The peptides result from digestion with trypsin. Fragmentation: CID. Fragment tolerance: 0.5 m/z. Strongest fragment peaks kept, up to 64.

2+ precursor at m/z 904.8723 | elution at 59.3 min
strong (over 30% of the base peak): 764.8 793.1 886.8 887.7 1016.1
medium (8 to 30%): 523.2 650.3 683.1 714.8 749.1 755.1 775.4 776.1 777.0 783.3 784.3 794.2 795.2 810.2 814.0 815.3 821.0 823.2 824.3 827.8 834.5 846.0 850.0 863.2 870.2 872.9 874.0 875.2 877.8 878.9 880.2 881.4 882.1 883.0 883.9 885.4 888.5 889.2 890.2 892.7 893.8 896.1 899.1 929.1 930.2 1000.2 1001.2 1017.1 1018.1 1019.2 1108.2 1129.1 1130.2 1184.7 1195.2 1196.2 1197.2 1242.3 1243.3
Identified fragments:
1016.1	y8
793.1	b6
683.1	y5
1017.1	y8 M+1
929.1	y7
1242.3	y10
776.1	b6-NH3
1129.1	y9
880.2	b7
794.2	b6 M+1
930.2	y7 M+1
814.0	y6
863.2	b7-NH3
783.3	y12^2
1108.2	b9-H2O
523.2	y4
777.0	b6-NH3 M+1
Peptide candidates:
- NEYC(cam)LLSDMC(cam)QGYR (prob. 0.99)
Theoretical neutral mass: 1807.7328 Da; Precursor error: -1.5 ppm; Share of listed intensity explained: 26%; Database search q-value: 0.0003; Measured neutral mass: 1807.730 Da; Order not fixed by the main ion series: N1-E2, Y3-C4, Q11-R14